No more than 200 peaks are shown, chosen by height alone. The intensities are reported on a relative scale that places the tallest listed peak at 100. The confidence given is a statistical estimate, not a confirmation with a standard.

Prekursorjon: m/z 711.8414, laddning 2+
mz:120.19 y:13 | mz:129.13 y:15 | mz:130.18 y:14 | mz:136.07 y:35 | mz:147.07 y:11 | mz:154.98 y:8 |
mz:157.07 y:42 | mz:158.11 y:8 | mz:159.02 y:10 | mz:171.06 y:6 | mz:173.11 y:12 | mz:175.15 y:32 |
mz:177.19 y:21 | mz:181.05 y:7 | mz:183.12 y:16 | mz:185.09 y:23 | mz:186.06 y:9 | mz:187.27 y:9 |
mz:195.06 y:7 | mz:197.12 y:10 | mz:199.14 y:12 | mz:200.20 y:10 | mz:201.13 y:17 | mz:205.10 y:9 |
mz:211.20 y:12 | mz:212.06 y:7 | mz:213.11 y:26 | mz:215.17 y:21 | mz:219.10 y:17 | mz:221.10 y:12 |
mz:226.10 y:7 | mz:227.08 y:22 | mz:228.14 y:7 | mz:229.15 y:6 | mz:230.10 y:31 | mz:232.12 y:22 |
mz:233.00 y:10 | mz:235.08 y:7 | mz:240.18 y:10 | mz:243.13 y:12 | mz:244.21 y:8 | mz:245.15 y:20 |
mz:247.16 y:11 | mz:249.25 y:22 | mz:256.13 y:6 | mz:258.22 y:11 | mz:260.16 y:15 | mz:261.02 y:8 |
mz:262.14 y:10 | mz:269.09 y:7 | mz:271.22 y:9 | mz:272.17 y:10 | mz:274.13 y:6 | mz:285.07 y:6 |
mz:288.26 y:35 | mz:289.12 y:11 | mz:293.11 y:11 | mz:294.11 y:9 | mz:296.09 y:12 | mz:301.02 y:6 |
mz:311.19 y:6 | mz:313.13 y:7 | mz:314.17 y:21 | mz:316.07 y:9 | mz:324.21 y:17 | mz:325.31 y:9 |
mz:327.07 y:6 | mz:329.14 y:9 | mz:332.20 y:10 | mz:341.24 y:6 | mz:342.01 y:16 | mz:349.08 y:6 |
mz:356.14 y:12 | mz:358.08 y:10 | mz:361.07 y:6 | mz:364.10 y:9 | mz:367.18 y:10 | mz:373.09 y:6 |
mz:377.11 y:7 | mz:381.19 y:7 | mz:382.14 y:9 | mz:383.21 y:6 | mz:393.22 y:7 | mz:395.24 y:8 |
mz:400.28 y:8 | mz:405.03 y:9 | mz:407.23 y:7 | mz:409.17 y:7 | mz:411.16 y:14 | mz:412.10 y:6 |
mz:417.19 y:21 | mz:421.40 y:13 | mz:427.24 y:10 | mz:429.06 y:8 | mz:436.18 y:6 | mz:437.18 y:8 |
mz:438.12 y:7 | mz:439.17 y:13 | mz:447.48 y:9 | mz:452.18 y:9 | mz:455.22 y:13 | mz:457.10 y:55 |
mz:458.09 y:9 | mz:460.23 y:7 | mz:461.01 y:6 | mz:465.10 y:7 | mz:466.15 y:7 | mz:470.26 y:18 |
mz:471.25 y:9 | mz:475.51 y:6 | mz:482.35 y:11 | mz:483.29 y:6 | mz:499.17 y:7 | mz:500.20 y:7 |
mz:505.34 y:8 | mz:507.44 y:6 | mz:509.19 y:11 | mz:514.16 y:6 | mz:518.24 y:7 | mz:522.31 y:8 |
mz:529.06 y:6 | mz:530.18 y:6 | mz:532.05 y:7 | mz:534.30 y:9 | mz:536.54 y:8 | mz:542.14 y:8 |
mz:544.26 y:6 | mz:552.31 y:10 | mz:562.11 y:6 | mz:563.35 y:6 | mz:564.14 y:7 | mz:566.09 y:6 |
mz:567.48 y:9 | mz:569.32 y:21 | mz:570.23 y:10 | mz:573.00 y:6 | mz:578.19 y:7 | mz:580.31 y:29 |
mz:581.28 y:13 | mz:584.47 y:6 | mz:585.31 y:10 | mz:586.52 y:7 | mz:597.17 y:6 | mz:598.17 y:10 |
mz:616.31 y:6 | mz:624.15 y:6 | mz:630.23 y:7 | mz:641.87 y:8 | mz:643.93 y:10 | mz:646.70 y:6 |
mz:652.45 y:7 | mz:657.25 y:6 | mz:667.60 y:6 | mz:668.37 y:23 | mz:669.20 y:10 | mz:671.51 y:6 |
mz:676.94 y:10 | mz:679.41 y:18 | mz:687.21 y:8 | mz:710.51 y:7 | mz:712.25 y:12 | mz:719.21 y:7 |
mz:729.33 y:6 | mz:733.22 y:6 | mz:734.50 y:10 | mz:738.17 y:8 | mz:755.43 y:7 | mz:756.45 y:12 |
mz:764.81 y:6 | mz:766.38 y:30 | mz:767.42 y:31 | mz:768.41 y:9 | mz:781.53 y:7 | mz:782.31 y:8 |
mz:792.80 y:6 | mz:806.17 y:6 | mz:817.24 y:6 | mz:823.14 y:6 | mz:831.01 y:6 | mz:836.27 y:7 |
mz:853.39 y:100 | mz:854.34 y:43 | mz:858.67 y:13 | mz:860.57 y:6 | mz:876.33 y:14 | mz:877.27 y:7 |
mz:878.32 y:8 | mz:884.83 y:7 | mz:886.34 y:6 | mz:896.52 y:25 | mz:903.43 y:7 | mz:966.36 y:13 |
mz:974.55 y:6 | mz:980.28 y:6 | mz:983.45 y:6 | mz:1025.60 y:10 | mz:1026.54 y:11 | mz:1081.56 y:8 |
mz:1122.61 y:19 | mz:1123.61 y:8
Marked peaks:
| m/z | ion |
|---|---|
| 175.15 | y(1) +R |
| 288.26 | y(2) +I |
| 417.19 | y(3) +E |
| 580.31 | y(4) +Y |
| 679.41 | y(5) +V |
| 766.38 | y(6) +S |
| 853.39 | y(7) +S |
| 1081.56 | y(9) +DI |
| 213.11 | b(2) +(pyro)-QT |
| 457.10 | b(4) +ED |
| 570.23 | b(5) +I |
| 657.25 | b(6) +S |
| 157.07 | y(1)-H2O |
| 195.06 | b(2)-H2O |
| 439.17 | b(4)-H2O |
| 552.31 | b(5)-H2O |
| 185.09 | a(2) |
| 314.17 | a(3) |
| 136.07 | Imm-Y |
| 458.09 | b(4) isotope |
| 581.28 | y(4) isotope |
| 854.34 | y(7) isotope |
Proposed peptide: (pyro)-QTEDISSVYEIR
Certainty: very strong
PTMs: cyclisation to pyroglutamate on the N-terminus; Theoretical neutral mass: 1421.6674 Da; Explained intensity: 26%; Protein: Calcium/calmodulin-dependent protein kinase type 1B (Pnck, Q9QYK9); Position in protein: 7-18; Species: Mus musculus

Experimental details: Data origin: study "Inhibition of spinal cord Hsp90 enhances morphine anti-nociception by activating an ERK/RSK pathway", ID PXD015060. The material is from Mus musculus. Sample conditions: material: spinal cord lysate; extract: SDS-PAGE gel slice, in-gel trypsin digest. Measured on Orbitrap Fusion Lumos. MS2 resolution: low (0.5 m/z tolerance).